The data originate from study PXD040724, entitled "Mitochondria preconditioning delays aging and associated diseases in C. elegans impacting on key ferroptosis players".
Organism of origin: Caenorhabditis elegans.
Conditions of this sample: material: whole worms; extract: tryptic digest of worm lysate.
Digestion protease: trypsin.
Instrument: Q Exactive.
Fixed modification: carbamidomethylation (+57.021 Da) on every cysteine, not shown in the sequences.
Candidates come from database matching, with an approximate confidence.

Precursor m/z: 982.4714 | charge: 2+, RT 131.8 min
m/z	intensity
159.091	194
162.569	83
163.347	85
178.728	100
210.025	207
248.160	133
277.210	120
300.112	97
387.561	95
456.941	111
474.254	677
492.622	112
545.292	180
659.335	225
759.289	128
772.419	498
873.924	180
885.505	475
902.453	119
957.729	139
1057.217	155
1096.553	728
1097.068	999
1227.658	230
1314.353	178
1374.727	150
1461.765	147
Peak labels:
m/z 159.091: imm(W)
m/z 248.160: y2
m/z 474.254: y4
m/z 545.292: y5
m/z 659.335: y6
m/z 772.419: y7
m/z 885.505: y8
m/z 1227.658: y11
m/z 1374.727: y12
m/z 1461.765: y13
Putative IDs:
  WDSNSFNEVLLNAPETK (prob. 99%)
Modifications: none
Elemental formula: C87H130N22O30
Calculated monoisotopic mass: 1962.9323 Da
Precursor error: -2.1 ppm
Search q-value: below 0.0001
Source protein: Fucose-specific lectin (CELE_F52E4.5, Q20675)
Taxon: Caenorhabditis elegans